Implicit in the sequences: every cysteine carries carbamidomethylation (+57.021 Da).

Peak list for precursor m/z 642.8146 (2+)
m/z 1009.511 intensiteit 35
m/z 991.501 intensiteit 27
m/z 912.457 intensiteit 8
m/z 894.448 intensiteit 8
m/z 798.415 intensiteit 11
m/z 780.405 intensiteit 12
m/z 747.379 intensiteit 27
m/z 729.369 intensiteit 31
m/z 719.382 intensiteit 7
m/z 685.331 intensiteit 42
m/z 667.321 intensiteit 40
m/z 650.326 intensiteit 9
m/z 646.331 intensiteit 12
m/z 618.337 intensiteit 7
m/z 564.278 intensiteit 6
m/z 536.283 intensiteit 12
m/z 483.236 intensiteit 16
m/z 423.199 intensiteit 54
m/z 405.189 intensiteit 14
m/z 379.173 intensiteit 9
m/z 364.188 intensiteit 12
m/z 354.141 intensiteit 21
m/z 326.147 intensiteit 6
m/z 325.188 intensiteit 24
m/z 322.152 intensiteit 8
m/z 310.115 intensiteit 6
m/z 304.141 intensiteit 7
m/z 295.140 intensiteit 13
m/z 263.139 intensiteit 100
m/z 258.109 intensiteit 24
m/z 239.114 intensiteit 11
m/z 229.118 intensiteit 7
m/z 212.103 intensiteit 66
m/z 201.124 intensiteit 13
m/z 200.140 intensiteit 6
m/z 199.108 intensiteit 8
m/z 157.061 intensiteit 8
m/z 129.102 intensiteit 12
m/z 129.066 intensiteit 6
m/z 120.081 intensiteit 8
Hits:
1. SSTPNLPSHTPF (prob. 99%)
Modifications: none
Molecular formula: C57H85N15O19
Monoisotopic mass: 1283.6146 Da
Mass error: +0.0 ppm
Backbone bonds with an ion: 6 of 11
Precursor neutral mass: 1283.615 Da
Peak labels: immonium F = 120.081 | b2-H2O = 157.061 | internal-TP = 199.108 | internal-PN = 212.103 | internal-HT = 239.114 | b3-H2O = 258.109 | y2 = 263.139 | internal-PSH-H2O = 304.141 | internal-PSH = 322.152 | internal-PNL = 325.188 | internal-SHT = 326.147 | y3 = 364.188 | internal-PSHT = 423.199 | y4-H2O = 483.236 | internal-PNLPSH = 646.331 | y6-H2O = 667.321 | y6 = 685.331 | y7-H2O = 780.405 | y7 = 798.415 | y8-H2O = 894.448 | y8 = 912.457 | y9-H2O = 991.501 | y9 = 1009.511

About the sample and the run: The biological source of the sample is Caenorhabditis elegans. Conditions of this sample: strain: syp-4::ha(ie29); gfp::cosa-1(meIs8); genotype: HA-tagged SYP-4, GFP-tagged COSA-1; material: meiotic nuclei from germline; time: young adult (48 hours after L1); medium: peptone-enriched nematode growth medium with E. coli OP50; treatment: bait: anti-HA antibody (SYP-4::HA); extract: anti-HA immunoprecipitation, in-gel digestion. The digest was prepared with chymotrypsin.